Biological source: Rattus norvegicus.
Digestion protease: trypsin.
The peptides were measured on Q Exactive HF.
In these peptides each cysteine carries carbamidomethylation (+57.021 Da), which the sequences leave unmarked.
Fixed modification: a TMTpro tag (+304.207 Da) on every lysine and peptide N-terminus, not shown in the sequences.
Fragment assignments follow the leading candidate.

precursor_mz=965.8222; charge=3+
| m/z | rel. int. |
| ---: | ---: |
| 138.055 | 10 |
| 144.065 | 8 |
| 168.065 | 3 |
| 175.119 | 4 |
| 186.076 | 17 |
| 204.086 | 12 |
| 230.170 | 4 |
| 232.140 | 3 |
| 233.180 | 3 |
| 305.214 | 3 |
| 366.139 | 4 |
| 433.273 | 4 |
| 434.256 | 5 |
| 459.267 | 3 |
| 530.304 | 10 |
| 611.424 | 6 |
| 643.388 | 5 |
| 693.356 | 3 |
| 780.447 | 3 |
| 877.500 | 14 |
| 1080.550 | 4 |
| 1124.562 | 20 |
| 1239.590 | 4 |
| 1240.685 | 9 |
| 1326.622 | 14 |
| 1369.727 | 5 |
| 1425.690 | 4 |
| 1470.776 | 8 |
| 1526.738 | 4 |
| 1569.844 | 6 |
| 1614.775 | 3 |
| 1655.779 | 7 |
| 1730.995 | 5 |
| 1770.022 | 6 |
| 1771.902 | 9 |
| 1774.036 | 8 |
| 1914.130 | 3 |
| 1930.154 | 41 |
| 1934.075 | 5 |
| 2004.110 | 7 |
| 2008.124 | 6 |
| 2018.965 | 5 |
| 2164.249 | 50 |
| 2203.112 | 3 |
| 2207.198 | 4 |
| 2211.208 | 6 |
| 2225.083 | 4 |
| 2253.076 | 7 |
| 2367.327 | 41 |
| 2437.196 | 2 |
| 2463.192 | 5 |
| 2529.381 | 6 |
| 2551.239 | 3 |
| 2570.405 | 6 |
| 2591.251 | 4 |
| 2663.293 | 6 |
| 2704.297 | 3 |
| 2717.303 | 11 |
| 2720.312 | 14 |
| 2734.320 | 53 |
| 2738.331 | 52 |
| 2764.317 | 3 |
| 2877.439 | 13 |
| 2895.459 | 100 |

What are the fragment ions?
* 175.119 = y1
* 232.140 = y2
* 459.267 = y4
* 530.304 = y5
* 643.388 = y6
* 780.447 = y7
* 877.500 = y8
* 1124.562 = y10
* 1239.590 = y11
* 1326.622 = y12
* 1425.690 = y13
* 1526.738 = y14
* 1655.779 = y15
* 2203.112 = y17
* 2463.192 = y19
* 433.273 = b1
* 693.356 = b3
* 1240.685 = b5
* 1369.727 = b6
* 1470.776 = b7
* 1569.844 = b8
* 1771.902 = b10
* 2018.965 = b12
* 2253.076 = b14
* 2437.196 = b16
* 2551.239 = b17
* 2704.297 = b19-NH3
* 2225.083 = a14
* 2895.459 = p
* 305.214 = whole tag

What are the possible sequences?
QMEKDETVSDCSPHIANIGR
Match probability: 99%

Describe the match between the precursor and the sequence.
Expected m/z 965.8243; deviation -2.2 ppm.

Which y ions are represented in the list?
y1, y2, y4, y5, y6, y7, y8, y10, y11, y12, y13, y14, y15, y17 and y19.

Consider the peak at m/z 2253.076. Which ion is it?
The m/z 2253.076 peak is b14, meaning the first 14 residues (QMEKDETVSDCSPH), charge 1+.